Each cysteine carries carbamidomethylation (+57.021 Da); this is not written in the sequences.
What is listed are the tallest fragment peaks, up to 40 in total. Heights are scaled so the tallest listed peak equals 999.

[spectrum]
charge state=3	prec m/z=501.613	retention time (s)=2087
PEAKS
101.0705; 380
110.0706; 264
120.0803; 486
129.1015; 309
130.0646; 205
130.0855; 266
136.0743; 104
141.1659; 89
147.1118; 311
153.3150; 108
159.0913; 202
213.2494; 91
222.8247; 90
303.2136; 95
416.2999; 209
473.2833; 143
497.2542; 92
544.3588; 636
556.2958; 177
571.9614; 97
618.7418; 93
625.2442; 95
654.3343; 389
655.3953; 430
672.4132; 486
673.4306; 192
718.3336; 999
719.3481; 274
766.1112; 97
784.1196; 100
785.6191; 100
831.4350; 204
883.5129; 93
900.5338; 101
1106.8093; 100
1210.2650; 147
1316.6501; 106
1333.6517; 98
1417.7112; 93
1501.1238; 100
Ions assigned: 101.0705: immonium Q | 129.1015: y1-H2O | 130.0855: y1-NH3 | 147.1118: y1 | 159.0913: immonium W | 303.2136: y2 | 416.2999: y3 | 544.3588: y4 | 654.3343: b5-CH4SO | 655.3953: y5-NH3 | 672.4132: y5 | 718.3336: b5 | 883.5129: y7-NH3 | 900.5338: y7
Best candidate: M(+15.99)RLWDLQQLRK
Confidence: 99%
Other contenders: none
Calculated mass: 1501.8188 Da | Intensity explained: 57% | Backbone bonds with an ion: 7 of 10 | Species: Homo sapiens | Stretches of unproven order: M1-W4

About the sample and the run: Material from Homo sapiens was analysed. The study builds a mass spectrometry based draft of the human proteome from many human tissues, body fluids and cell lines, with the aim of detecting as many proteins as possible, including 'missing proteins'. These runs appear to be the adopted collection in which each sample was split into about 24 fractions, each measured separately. Peptides were generated by digestion with trypsin. The spectra were recorded with HCD fragmentation.